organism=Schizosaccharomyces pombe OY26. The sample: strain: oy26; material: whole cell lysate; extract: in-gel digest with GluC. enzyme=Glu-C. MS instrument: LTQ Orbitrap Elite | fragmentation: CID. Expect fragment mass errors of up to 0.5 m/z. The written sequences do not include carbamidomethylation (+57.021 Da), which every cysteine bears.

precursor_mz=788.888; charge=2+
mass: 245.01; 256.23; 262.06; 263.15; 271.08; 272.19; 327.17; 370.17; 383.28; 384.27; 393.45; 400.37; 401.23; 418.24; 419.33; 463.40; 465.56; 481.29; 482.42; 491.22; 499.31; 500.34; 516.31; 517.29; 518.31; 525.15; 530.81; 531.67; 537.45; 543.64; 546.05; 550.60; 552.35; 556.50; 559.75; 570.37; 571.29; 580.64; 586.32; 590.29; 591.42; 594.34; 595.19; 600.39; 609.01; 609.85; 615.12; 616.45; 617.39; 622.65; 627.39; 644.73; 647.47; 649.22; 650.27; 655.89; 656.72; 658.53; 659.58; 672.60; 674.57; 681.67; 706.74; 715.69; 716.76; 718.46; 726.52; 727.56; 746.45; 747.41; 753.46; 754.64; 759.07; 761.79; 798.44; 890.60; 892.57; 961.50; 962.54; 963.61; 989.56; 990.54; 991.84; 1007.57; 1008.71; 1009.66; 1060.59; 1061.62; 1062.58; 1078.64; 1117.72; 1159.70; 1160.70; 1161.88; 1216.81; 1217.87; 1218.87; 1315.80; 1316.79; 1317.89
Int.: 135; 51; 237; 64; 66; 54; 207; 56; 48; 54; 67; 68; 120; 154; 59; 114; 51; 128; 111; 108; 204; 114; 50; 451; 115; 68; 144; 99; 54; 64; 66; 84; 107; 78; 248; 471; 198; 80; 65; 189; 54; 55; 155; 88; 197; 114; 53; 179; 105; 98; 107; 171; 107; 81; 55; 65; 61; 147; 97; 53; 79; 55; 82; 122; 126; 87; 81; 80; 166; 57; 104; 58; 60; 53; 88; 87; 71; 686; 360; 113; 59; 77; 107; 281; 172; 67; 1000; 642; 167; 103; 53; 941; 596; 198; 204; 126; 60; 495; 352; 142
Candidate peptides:
- APSKDAPMYVVGVNE (0.99)
Chemical formula: C69H109N17O23S; Calculated mass: 1575.7603 Da; Intensity explained: 60%; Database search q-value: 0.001; Measured neutral mass: 1575.761 Da; Specificity: one end was not made by the enzyme
Peaks accounted for: 262.06: y2, 418.24: y4, 517.29: y5, 616.45: y6, 1007.57: y9, 1078.64: y10, 753.46: y14++, 256.23: b3, 384.27: b4, 499.31: b5, 570.37: b6, 798.44: b8, 961.50: b9, 1060.59: b10, 1159.70: b11, 1216.81: b12, 609.01: b12++, 1315.80: b13, 658.53: b13++, 401.23: y4-NH3, 892.57: y8-H2O, 989.56: y9-H2O, 990.54: y9-NH3, 481.29: b5-H2O, 552.35: b6-H2O, 419.33: y4 M+1, 518.31: y5 M+1, 571.29: b6 M+1, 962.54: b9 M+1, 1008.71: y9 M+1, 1061.62: b10 M+1, 1160.70: b11 M+1, 1217.87: b12 M+1, 1316.79: b13 M+1